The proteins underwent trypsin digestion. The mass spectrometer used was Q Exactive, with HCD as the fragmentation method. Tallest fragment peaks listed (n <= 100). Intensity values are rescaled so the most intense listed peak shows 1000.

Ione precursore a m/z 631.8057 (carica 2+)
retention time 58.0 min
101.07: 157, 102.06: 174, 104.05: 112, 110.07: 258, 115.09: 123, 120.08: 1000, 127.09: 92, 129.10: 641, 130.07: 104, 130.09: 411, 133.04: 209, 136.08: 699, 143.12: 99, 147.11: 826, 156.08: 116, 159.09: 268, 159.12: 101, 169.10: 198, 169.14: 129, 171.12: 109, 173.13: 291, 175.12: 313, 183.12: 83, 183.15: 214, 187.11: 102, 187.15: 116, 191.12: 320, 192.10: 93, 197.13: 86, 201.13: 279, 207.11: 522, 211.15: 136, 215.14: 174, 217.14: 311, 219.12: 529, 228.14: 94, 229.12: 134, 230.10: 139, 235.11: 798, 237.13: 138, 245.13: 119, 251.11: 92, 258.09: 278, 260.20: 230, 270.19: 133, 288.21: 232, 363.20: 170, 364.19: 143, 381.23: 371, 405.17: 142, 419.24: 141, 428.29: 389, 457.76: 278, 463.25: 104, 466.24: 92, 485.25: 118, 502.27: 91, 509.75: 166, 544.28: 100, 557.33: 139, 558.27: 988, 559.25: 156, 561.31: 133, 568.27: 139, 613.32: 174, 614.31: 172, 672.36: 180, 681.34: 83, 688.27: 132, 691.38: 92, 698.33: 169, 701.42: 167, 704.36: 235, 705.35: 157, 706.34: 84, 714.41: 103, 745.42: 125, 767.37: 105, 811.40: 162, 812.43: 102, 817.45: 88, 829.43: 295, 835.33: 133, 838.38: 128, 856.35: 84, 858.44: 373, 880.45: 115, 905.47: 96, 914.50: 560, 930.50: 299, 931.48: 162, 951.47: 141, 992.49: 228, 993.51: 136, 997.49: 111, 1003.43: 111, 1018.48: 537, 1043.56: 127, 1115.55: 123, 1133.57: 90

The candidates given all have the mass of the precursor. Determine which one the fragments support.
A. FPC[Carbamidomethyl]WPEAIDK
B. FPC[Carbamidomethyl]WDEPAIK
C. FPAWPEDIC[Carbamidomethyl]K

Best fit: B
How many b and y ions match? 7 for A, 10 for B and 4 for C.

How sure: 0.99
Peaks accounted for:
m/z 147.11: y1
m/z 260.20: y2
m/z 428.29: y4
m/z 557.33: y5
m/z 672.36: y6
m/z 858.44: y7
m/z 1018.48: y8
m/z 509.75: y8++
m/z 1115.55: y9
m/z 558.27: y9++
m/z 245.13: b2
m/z 405.17: b3
m/z 835.33: b6
m/z 1003.43: b8
m/z 129.10: y1-H2O
m/z 130.09: y1-NH3
m/z 688.27: b5-H2O
m/z 217.14: a2
m/z 102.06: imm. E
m/z 120.08: imm. F
m/z 133.04: imm. C(cam)
m/z 159.09: imm. W